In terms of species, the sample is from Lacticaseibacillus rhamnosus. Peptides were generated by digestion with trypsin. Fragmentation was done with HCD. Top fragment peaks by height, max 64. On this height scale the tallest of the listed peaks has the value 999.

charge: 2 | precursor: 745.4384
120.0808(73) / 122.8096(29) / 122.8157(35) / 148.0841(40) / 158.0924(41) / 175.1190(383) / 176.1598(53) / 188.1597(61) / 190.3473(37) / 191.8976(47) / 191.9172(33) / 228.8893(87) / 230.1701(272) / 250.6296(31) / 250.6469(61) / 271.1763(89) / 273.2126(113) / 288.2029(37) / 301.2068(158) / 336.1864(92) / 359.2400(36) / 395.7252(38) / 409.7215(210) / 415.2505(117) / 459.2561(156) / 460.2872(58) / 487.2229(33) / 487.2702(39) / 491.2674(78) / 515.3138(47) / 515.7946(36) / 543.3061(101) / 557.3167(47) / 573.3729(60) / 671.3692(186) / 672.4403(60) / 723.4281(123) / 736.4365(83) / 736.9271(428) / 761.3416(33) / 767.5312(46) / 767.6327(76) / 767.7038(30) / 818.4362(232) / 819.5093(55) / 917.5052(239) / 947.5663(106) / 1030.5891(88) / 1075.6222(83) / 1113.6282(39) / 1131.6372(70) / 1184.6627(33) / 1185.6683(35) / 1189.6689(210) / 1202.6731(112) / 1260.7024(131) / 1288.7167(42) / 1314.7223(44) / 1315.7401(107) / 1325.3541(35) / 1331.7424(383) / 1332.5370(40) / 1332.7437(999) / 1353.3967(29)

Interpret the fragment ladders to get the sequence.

Given a precursor m/z of 745.4384 and a charge of 2+, the neutral mass equals 1488.862 Da.

From the C-terminus, the y series, with water plus one proton (19.018) as its origin:
y1 175.1190: +156.1012 = R
y2 288.2029: +113.0839 = L/I
y3 359.2400: +71.0371 = A
y4 460.2872: +101.0472 = T
y5 573.3729: +113.0857 = L/I
y6 672.4403: +99.0674 = V
y7 819.5093: +147.0690 = F
y8 947.5663: +128.0570 = Q
y9 1075.6222: +128.0559 = Q
y10 1189.6689: +114.0467 = N
The last y ion falls 300.20 short of MH+, which corresponds to A with the terminal +229.16

b ladder, starting at 1.007 for a proton, read from the N-terminus:
b1 301.2068: +300.1995 = A with the terminal +229.16
b2 415.2505: +114.0437 = N
b3 543.3061: +128.0556 = Q
b4 671.3692: +128.0631 = Q
b5 818.4362: +147.0670 = F
b6 917.5052: +99.0690 = V
b7 1030.5891: +113.0839 = L/I
b8 1131.6372: +101.0481 = T
b9 1202.6731: +71.0359 = A
From the end of the b ladder to the whole peptide (MH+, less water): 269.19 = possibly L/I + R

Result: [TMT6plex]-ANQQFVLTAIR, 1488.862 Da (calculated). The ladders do not distinguish L from I.

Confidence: 99%
Fragment matches: 120.08 = imm. F, 158.09 = y1-NH3+, 175.12 = y1+, 230.17 = intact tag, 271.18 = y2-NH3+, 273.21 = a1+, 288.20 = y2+, 301.21 = b1+, 359.24 = y3+, 415.25 = b2+, 460.29 = y4+, 515.31 = a3+, 543.31 = b3+, 573.37 = y5+, 671.37 = b4+, 672.44 = y6+, 736.44 = p-H2O++, 736.93 = p-NH3++, 818.44 = b5+, 819.51 = y7+, 917.51 = b6+, 947.57 = y8+, 1030.59 = b7+, 1075.62 = y9+, 1113.63 = b8-H2O+, 1131.64 = b8+, 1184.66 = b9-H2O+, 1185.67 = b9-H2O+ 13C, 1189.67 = y10+, 1202.67 = b9+